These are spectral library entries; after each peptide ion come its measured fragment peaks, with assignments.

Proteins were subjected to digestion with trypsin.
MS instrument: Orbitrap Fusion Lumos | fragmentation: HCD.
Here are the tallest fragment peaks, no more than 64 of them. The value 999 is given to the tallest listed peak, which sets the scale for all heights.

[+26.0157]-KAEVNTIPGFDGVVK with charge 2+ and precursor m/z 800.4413
110.096	41	?
120.080	88	imm(F)
127.122	68	a(1)+
129.102	196	y(1)-H2O+
130.085	92	y(1)-NH3+
136.075	42	?
155.118	210	b(1)+
175.119	108	?
191.116	62	?
209.127	38	b(2)-NH3+
219.112	58	?
226.118	45	?
226.153	72	b(2)+
244.092	45	?
246.180	223	y(2)+
337.185	52	b(3)-H2O+
355.198	130	b(3)+
402.271	245	y(4)+
417.177	221	int. PGFD
426.202	44	?
426.270	97	a(4)+
454.265	109	b(4)+
474.198	126	int. PGFDG
517.298	91	y(5)+
524.247	87	?
545.271	182	?
551.280	78	b(5)-NH3+
560.280	70	?
568.310	45	b(5)+
573.266	170	int. PGFDGV
623.321	39	?
634.317	56	?
651.348	66	b(6)-H2O+
652.331	111	b(6)-NH3+
659.353	40	?
664.365	39	y(6)+
669.365	100	b(6)+
672.333	121	?
721.391	67	y(7)+
736.430	47	?
737.422	46	?
747.403	72	?
754.446	95	a(7)+
764.431	145	b(7)-H2O+
765.421	188	b(7)-NH3+
782.440	400	b(7)+
791.436	53	prec-H2O++
791.937	151	prec-NH3++
792.420	82	?
794.382	278	?
818.440	999	y(8)+
907.455	110	?
931.531	102	y(9)+
1022.490	95	?
1032.580	109	y(10)+
1033.569	42	?
1137.513	71	?
1146.608	140	y(11)+
1243.635	57	?
1244.607	43	?
1245.628	87	?
1246.676	40	?
1255.622	100	b(12)+
1374.719	54	y(13)+
Certainty: fairly confident, 90%